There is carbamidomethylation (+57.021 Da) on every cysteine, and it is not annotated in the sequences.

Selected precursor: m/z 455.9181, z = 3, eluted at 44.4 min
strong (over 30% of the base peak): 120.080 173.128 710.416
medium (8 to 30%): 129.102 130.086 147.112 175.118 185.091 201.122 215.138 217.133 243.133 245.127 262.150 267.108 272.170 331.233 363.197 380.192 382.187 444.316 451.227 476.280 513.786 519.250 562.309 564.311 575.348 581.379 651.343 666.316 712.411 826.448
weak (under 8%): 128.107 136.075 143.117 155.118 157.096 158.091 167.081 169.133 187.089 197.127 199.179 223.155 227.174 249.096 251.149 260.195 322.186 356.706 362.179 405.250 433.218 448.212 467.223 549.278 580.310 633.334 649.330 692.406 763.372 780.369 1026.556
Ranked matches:
* IEPSINHVLSTR (0.99)
Monoisotopic mass: 1364.7412 Da
Precursor mass error: -6.4 ppm
Backbone bonds with an ion: 8 of 11
Source protein: Mitotic checkpoint serine/threonine-protein kinase BUB1 beta (Bub1b, Q9Z1S0)
Position in protein: 351-362
Measured neutral mass: 1364.732 Da
Stretches of unproven order: I1-E2, S4-I5, S10-T11
Identified fragments:
y1-NH3+: 158.091
y1+: 175.118
a2+: 215.138
b2+: 243.133
y6++: 356.706
y3+: 363.197
y4+: 476.280
y9++: 513.786
int. PSINH: 549.278
y10++: 562.309
y5+: 575.348
y6+: 712.411
y7+: 826.448
y9+: 1026.556

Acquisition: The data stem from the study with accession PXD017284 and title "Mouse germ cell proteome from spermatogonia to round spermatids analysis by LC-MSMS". The sample was prepared from Mus musculus. Recorded for this sample: material: male germ cells; fraction: fraction 3. Proteins were proteolysed with trypsin. Setup: Q Exactive HF, HCD.